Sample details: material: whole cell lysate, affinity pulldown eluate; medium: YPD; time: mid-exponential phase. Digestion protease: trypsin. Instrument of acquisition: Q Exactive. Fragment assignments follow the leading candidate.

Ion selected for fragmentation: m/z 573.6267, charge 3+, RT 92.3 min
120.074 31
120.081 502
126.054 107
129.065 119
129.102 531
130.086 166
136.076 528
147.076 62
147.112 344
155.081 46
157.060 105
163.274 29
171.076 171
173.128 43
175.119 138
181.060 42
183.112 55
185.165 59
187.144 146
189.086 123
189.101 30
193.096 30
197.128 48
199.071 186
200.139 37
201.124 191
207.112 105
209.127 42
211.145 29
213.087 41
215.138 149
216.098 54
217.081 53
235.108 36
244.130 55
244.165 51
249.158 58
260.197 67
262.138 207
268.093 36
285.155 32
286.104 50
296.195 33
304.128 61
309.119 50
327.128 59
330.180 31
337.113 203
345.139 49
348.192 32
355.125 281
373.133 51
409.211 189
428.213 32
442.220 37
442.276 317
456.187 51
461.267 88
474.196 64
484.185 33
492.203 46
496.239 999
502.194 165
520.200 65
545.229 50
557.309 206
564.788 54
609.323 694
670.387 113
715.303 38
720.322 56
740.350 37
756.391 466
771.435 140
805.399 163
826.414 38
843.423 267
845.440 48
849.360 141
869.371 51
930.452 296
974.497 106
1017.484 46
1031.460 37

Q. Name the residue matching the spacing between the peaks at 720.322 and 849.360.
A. They sit 129.038 apart, and that matches glutamate (E) (residue mass 129.043).

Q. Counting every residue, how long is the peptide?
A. 15 residues in total.

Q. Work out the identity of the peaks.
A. 175.119 y1; 442.276 y4; 557.309 y5; 670.387 y6; 771.435 y7; 720.322 b6; 849.360 b7; 1031.460 b9-H2O; 136.076 Imm-Y

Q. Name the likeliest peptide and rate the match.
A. KTDPDYEVTIDGPLR
Certainty: high, 99%
Looks chimeric with: ESSSFISFDK, charge 2, m/z 573.77; its peaks: 147.112 y1; 217.081 b2; 262.138 y2; 496.239 y4; 609.323 y5; 756.391 y6; 843.423 y7; 930.452 y8; 1017.484 y9